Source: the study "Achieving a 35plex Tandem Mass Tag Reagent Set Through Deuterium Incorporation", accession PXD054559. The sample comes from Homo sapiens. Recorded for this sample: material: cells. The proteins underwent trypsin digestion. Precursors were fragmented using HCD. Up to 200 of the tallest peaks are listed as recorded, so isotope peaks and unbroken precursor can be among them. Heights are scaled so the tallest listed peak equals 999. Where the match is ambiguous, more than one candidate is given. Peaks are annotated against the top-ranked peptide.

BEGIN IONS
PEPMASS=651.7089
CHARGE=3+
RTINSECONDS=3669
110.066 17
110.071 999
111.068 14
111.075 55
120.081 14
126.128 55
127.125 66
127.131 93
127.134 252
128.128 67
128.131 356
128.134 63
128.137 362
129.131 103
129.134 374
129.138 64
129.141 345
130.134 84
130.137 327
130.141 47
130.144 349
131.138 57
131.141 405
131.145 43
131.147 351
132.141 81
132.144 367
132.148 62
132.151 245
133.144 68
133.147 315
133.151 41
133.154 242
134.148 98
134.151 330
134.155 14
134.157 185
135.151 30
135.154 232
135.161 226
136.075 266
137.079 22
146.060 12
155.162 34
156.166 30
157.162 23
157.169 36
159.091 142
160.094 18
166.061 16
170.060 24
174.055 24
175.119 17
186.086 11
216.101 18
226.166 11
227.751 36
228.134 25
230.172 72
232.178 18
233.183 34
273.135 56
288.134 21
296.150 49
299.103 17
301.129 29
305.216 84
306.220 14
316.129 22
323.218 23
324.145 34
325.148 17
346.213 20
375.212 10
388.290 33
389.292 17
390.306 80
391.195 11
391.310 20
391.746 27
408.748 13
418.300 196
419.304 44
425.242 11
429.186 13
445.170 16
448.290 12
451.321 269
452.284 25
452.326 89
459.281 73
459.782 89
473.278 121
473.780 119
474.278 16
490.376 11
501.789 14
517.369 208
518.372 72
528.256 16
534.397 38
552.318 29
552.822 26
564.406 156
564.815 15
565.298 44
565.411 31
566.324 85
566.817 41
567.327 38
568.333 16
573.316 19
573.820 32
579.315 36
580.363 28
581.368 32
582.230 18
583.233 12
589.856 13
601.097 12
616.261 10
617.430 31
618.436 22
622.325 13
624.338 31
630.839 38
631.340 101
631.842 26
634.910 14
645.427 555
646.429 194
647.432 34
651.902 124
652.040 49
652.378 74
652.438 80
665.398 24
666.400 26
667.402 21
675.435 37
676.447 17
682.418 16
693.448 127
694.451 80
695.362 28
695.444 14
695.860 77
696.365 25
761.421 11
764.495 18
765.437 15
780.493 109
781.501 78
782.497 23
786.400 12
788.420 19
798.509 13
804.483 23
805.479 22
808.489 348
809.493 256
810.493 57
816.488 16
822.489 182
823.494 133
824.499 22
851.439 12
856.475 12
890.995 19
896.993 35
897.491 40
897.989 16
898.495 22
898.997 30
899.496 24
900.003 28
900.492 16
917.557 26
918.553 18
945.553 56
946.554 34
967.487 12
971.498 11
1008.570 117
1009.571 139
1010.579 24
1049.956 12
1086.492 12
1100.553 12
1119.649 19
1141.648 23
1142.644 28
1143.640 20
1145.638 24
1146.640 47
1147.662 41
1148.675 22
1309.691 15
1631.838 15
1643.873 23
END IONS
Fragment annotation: 451.321 y1 +K[TMTpro], 226.166 y1++, 564.406 y2 +L, 693.448 y3 +E, 822.489 y4 +E, 1008.570 y5 +W, 1145.638 y6 +H, 573.316 y6++, 418.300 b1 +[TMTpro]-I, 517.369 b2 +V, 645.427 b3 +Q, 808.489 b4 +Y, 945.553 b5 +H, 473.278 b5++, 566.324 b6++ +W, 630.839 b7++ +E, 695.362 b8++ +E, 675.435 y3-H2O, 804.483 y4-H2O, 622.325 b7-NH3++, 390.306 a1, 617.430 a3, 780.493 a4, 917.557 a5, 228.134 int. VQ, 273.135 int. YH-CO, 288.134 int. WE-CO, 296.150 int. HW-CO, 301.129 int. YH, 316.129 int. WE, 324.145 int. HW, 391.195 int. VQY, 429.186 int. QYH, 445.170 int. WEE, 528.256 int. VQYH, 582.230 int. HWEE, 110.071 Imm-H, 136.075 Imm-Y, 159.091 Imm-W, 305.216 whole tag, 126.128 reporter, 127.125 reporter, 127.131 reporter, 127.134 reporter, 128.128 reporter, 128.131 reporter, 128.134 reporter, 128.137 reporter, 129.131 reporter, 129.134 reporter, 129.138 reporter, 129.141 reporter, 130.134 reporter, 130.137 reporter, 130.141 reporter, 130.144 reporter, 131.138 reporter, 131.141 reporter, 131.145 reporter, 131.147 reporter, 132.141 reporter, 132.144 reporter, 132.148 reporter, 132.151 reporter, 133.144 reporter, 133.147 reporter, 133.151 reporter, 133.154 reporter, 134.148 reporter, 134.151 reporter, 134.155 reporter, 134.157 reporter, 135.151 reporter, 135.154 reporter, 135.161 reporter, 111.075 Imm-H isotope, 137.079 Imm-Y isotope, 160.094 Imm-W isotope, 306.220 whole tag isotope, 325.148 int. HW isotope, 391.310 a1 isotope, 419.304 b1 isotope, 452.326 y1 isotope, 473.780 b5++ isotope, 474.278 b5++ 2nd isotope, 518.372 b2 isotope, 565.411 y2 isotope, 583.233 int. HWEE isotope, 618.436 a3 isotope, 646.429 b3 isotope, 647.432 b3 2nd isotope, 694.451 y3 isotope, 781.501 a4 isotope, 782.497 a4 2nd isotope, 805.479 y4-H2O isotope, 809.493 b4 isotope, 810.493 b4 2nd isotope, 823.494 y4 isotope, 824.499 y4 2nd isotope, 918.553 a5 isotope, 946.554 b5 isotope, 1009.571 y5 isotope, 1010.579 y5 2nd isotope
Candidate peptides: {"[TMTpro]-IVQYHWEELK[TMTpro]": 0.99}
Chemical formula: C80[13C]14H143N17[15N]4O23 | Theoretical neutral mass: 1952.1017 Da | Precursor mass error: +1.6 ppm | Bonds covered: 9 of 9 | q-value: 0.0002 | From protein: Dyslexia-associated protein KIAA0319-like protein (KIAA0319L, Q8IZA0) | Organism: Homo sapiens | Order not shown by the fragments: none